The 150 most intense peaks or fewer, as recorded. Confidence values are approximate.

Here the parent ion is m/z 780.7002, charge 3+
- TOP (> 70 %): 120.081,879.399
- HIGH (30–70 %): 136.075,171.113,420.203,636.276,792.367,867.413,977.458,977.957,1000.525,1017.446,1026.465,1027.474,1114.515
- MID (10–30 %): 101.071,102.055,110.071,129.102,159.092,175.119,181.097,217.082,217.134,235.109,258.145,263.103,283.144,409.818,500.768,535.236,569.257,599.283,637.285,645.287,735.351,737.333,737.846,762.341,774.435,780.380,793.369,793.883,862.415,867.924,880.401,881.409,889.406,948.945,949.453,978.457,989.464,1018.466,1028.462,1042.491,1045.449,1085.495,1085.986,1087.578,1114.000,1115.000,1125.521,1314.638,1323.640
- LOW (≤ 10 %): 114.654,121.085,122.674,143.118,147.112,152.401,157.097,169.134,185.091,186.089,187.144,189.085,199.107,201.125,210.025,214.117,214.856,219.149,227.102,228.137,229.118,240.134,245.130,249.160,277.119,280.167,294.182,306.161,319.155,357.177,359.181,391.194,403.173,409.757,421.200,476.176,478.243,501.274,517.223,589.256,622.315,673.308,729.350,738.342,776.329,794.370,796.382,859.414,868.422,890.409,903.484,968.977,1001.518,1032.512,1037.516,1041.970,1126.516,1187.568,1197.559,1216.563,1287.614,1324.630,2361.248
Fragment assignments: none
Peptide matches: not identified

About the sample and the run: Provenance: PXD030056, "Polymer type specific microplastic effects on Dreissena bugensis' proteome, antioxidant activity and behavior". Sample: Dreissena rostriformis bugensis. The sample: material: digestive gland. The digest was prepared with trypsin. The spectra were recorded on Q Exactive HF-X.